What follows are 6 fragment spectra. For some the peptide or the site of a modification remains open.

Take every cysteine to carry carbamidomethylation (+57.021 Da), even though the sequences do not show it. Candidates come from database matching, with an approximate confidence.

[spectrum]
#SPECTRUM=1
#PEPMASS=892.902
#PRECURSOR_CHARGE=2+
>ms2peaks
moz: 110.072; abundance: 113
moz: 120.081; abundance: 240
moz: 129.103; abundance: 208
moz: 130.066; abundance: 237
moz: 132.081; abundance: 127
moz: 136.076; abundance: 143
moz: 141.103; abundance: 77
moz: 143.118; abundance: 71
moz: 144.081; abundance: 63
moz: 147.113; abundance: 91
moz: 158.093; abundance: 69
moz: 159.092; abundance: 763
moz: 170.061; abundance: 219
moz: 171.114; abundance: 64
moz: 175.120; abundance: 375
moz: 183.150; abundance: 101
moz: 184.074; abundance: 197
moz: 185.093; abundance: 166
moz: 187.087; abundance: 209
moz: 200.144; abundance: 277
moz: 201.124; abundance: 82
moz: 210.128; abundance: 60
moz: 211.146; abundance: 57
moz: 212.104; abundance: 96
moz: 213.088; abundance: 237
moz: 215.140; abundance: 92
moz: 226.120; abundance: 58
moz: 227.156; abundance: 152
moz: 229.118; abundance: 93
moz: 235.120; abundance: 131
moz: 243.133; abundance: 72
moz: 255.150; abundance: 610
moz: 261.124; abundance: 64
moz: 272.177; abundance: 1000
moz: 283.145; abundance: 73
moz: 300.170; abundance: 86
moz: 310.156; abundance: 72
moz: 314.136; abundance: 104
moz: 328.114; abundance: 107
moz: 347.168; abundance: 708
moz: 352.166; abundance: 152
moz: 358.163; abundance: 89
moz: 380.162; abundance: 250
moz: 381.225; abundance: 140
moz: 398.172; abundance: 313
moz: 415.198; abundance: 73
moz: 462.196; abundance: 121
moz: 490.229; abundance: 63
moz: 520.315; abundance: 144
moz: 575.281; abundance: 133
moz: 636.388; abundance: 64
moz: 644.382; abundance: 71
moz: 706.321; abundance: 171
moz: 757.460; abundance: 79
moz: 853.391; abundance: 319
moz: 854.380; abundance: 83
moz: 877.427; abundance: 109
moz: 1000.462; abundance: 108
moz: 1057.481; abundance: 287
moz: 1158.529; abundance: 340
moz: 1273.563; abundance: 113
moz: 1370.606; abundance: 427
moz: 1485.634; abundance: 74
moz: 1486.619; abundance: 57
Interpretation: WIDPDTGFFMLDGDR [firm, 99%]
Peak annotations:
120.081 F immonium
158.093 y(1)-NH3
159.092 W immonium
175.120 y(1)
185.093 int. DP-CO
201.124 int. ID-CO
213.088 int. DP
229.118 int. ID
272.177 a(2)
300.170 b(2)
314.136 int. PDT
328.114 int. DPD
347.168 y(3)
352.166 int. GFF
415.198 b(3)
462.196 y(4)
575.281 y(5)
706.321 y(6)
853.391 y(7)
1000.462 y(8)
1057.481 y(9)
1158.529 y(10)
1273.563 y(11)
1370.606 y(12)
1485.634 y(13)

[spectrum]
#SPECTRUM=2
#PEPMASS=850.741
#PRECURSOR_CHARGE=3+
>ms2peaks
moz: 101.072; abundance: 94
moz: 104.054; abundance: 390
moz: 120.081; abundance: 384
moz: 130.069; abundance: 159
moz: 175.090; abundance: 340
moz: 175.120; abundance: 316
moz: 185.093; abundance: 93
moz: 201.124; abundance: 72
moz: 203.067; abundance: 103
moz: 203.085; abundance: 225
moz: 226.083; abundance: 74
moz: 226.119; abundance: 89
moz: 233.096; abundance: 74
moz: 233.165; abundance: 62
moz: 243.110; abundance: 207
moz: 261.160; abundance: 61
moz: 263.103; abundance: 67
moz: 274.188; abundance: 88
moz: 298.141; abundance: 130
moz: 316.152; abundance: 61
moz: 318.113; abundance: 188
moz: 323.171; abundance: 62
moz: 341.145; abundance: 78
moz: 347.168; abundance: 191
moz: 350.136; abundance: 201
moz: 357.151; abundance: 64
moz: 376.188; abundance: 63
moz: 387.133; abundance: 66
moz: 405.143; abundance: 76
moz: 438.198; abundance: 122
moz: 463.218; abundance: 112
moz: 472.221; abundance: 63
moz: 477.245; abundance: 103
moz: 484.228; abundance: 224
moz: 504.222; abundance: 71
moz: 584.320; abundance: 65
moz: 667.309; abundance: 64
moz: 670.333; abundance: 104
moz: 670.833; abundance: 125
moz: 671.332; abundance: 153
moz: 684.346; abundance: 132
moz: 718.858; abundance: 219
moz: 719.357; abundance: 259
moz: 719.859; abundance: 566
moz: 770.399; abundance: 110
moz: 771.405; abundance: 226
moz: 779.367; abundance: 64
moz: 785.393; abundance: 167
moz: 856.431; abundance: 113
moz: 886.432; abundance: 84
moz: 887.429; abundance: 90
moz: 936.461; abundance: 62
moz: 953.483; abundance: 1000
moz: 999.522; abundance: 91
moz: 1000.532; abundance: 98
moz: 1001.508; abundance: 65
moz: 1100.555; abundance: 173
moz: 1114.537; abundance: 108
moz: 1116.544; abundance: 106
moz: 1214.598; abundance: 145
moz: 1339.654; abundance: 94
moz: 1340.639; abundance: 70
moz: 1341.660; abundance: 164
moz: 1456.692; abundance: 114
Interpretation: MADSLSDFLINQNFPATSIHGDR at M+1 [firm, 99%]
Peak annotations:
101.072 Q immonium
104.054 M immonium
120.081 F immonium
175.090 a(2)
175.120 y(1)
201.124 int. SL
203.067 int. DS
203.085 b(2)
233.165 int. FL-CO
243.110 int. NQ
261.160 int. FL
263.103 int. DF
298.141 int. DSL-H2O
316.152 int. DSL
318.113 b(3)
347.168 y(3)
350.136 int. SDF
357.151 int. NQN
376.188 int. DFL
387.133 b(4)-H2O
405.143 b(4)
463.218 int. LSDF
477.245 y(9)++
484.228 y(4)
504.222 int. NQNF
684.346 y(6)
785.393 y(7)
856.431 y(8)
936.461 y(9)-NH3
953.483 y(9)
1100.555 y(10)
1214.598 y(11)
1456.692 y(13)

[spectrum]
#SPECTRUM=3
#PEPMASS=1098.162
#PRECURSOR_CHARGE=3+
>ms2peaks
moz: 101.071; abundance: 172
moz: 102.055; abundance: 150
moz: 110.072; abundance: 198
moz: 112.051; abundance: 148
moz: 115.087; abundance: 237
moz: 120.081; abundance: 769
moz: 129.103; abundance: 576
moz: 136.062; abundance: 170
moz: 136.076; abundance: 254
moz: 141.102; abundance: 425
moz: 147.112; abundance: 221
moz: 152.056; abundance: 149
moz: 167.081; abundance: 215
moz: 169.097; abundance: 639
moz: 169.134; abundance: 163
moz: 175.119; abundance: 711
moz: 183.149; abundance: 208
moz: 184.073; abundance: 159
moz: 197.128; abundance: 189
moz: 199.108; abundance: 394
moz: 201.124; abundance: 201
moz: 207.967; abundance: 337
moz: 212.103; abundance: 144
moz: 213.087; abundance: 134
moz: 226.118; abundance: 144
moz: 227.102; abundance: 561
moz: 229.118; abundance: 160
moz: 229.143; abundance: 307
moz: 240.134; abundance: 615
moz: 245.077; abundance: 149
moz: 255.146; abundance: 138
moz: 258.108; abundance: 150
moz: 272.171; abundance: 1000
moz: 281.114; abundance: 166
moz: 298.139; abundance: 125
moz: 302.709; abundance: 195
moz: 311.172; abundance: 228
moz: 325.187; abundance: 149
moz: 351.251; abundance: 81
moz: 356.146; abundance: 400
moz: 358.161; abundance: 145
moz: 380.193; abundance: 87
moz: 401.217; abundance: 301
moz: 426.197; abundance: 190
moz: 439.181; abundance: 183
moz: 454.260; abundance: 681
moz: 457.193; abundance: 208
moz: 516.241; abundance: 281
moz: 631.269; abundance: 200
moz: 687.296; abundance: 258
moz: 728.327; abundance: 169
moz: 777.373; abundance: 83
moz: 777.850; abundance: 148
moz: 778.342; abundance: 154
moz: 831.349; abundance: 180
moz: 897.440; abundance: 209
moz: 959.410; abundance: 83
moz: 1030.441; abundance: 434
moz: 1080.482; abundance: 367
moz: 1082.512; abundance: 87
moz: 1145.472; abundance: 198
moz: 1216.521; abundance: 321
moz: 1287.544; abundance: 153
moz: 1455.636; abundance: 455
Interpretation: PEETFT(ph)PIGQKVEDIAPAAADAQAEDDEPR at M+2 [firm, 98%]
Peak annotations:
101.071 Q immonium
102.055 E immonium
120.081 F immonium
141.102 int. AP-CO
169.097 int. AP
175.119 y(1)
199.108 a(2)
201.124 int. VE-CO
227.102 b(2)
229.118 int. VE
240.134 int. APA
245.077 int. ED
255.146 y(2)-NH3
258.108 int. AAD
272.171 y(2)
311.172 int. APAA
356.146 b(3)
358.161 int. EDI
401.217 y(3)
426.197 int. PAAAD
439.181 b(4)-H2O
457.193 b(4)
516.241 y(4)
631.269 y(5)
687.296 b(6)-H3PO4
728.327 y(14)++
777.373 b(14)-H3PO4++
831.349 y(7)
897.440 b(8)-H3PO4
959.410 y(8)
1030.441 y(9)
1082.512 b(10)-H3PO4
1145.472 y(10)
1216.521 y(11)
1287.544 y(12)
1455.636 y(14)

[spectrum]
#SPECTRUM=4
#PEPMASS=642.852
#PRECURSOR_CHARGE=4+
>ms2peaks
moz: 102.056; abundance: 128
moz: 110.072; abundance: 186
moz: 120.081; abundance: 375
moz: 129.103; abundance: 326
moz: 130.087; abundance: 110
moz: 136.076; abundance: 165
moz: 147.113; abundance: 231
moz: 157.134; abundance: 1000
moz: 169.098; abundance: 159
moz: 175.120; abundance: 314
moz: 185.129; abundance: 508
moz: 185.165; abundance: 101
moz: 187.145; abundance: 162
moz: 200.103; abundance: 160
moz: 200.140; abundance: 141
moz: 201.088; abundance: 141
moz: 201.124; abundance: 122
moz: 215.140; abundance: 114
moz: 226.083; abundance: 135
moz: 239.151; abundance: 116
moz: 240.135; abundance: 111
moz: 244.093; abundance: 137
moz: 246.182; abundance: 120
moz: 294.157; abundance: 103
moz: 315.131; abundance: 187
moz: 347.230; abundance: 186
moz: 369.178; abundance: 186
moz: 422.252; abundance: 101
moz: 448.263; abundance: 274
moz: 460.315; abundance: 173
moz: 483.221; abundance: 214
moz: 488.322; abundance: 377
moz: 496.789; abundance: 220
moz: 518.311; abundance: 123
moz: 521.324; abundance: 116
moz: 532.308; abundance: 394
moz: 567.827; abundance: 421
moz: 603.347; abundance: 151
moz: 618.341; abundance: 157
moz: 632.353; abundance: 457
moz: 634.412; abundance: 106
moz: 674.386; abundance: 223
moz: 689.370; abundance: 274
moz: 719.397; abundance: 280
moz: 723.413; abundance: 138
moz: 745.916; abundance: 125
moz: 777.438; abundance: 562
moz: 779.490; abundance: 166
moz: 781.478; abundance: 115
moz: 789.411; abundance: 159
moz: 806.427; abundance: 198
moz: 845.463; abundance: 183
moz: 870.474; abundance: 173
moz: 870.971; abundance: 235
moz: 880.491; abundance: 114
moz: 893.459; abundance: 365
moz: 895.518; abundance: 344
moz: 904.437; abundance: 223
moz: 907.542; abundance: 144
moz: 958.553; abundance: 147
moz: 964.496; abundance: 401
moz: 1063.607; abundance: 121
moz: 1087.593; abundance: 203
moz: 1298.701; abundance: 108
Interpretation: KVGHVLFNPAAENILASSSGDLTVK at M+1 [firm, 99%]
Peak annotations:
102.056 E immonium
110.072 H immonium
120.081 F immonium
129.103 y(1)-H2O
130.087 y(1)-NH3
147.113 y(1)
157.134 int. LA-CO
169.098 int. PA
185.129 int. LA
187.145 int. LT-CO
201.088 int. AE
201.124 int. TV
215.140 int. LT
226.083 int. EN-H2O
240.135 int. PAA
244.093 int. EN
246.182 y(2)
294.157 int. VGH
315.131 int. AEN
347.230 y(3)
369.178 int. PAAE
422.252 b(4)
448.263 b(8)++
460.315 y(4)
483.221 int. PAAEN
496.789 b(9)++
521.324 b(5)
532.308 b(10)++
567.827 b(11)++
634.412 b(6)
689.370 b(13)++
719.397 y(7)
745.916 b(14)++
781.478 b(7)
806.427 y(8)
893.459 y(9)
895.518 b(8)
964.496 y(10)
1063.607 b(10)

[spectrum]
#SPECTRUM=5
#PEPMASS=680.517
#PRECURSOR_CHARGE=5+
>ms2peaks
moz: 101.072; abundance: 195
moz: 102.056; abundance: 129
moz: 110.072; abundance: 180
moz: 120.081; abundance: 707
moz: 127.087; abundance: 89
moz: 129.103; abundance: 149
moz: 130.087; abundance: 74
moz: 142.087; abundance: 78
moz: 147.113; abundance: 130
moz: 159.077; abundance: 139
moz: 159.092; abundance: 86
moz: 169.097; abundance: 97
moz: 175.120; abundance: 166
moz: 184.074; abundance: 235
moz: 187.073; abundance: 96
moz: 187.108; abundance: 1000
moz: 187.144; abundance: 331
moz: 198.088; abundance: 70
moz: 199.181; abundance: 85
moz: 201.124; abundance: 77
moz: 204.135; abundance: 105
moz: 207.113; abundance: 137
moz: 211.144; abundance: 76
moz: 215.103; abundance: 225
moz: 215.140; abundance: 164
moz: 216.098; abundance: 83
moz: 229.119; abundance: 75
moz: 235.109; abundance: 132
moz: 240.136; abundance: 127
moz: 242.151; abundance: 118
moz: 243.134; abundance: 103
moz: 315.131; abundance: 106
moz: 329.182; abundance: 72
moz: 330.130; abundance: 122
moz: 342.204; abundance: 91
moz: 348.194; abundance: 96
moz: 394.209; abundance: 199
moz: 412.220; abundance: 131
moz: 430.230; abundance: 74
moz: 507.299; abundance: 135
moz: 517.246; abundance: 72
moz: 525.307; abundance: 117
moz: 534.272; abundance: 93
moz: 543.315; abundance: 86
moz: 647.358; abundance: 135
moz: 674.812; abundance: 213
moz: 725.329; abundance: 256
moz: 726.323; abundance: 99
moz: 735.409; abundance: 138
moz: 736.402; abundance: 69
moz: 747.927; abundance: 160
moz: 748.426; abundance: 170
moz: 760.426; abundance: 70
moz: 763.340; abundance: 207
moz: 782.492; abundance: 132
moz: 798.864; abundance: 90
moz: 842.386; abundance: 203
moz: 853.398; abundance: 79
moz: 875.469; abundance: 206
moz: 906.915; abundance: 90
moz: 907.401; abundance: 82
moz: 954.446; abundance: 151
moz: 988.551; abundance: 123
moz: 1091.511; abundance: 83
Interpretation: DVDAQVFQHVFDALESFTGAEHTKEEYER at M+1 [fair, 80%]
Peak annotations:
101.072 Q immonium
102.056 E immonium
110.072 H immonium
120.081 F immonium
175.120 y(1)
187.108 a(2)
215.103 b(2)
315.131 int. DAQ
330.130 b(3)
674.812 y(11)++
725.329 y(12)++
798.864 y(13)++
842.386 y(14)++
853.398 y(6)
906.915 y(15)++
954.446 y(7)
1091.511 y(8)

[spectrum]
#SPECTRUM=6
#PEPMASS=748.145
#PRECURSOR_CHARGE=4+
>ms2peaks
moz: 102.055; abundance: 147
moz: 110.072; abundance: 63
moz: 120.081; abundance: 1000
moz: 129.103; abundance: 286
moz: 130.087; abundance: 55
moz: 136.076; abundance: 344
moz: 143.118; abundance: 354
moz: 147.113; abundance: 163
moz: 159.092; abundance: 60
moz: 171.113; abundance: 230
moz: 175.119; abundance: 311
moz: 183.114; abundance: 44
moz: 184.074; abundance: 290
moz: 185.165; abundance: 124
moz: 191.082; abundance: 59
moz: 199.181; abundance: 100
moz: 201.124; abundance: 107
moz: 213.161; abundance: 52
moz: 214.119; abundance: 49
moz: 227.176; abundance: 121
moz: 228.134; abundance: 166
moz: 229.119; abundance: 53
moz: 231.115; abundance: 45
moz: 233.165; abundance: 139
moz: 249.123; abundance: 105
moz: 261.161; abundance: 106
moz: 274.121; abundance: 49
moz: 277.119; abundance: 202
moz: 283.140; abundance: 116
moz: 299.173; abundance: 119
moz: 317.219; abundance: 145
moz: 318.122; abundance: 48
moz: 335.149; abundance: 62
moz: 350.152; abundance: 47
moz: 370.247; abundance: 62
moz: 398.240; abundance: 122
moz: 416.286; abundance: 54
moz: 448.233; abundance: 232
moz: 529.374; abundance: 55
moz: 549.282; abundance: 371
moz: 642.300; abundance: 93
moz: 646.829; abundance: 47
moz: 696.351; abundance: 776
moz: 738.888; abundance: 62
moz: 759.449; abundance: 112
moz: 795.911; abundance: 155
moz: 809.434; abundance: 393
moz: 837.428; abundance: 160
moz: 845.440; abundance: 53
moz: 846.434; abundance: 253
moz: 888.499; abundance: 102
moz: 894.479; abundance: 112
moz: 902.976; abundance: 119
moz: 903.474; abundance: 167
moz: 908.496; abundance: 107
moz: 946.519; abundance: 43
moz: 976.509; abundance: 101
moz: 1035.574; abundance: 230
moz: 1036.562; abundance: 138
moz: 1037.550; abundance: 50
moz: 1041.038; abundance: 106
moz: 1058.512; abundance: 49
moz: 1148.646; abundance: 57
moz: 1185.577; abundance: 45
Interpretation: LKGENGLNDTLHALNTLFEVLFTLCR at M+1 [firm, 99%]
Peak annotations:
102.055 E immonium
110.072 H immonium
120.081 F immonium
143.118 int. GL-CO
171.113 int. GL
175.119 y(1)
185.165 int. VL-CO
201.124 int. EV-CO
213.161 int. VL
228.134 int. LN
229.119 int. EV
233.165 int. LF-CO
249.123 int. FT
261.161 int. LF
274.121 int. LC
277.119 int. FE
299.173 int. ALN
318.122 y(2)-NH3
335.149 y(2)
448.233 y(3)
549.282 y(4)
646.829 b(12)++
696.351 y(5)
738.888 b(14)++
795.911 b(15)++
809.434 y(6)
837.428 b(16)-H2O++
846.434 b(16)++
894.479 b(17)-NH3++
902.976 b(17)++
903.474 b(17)++ M+1
908.496 y(7)
976.509 b(18)++
1037.550 y(8)
1041.038 b(19)++

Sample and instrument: Species of origin: Neurospora crassa. Digested with trypsin. The spectra were recorded on Q Exactive.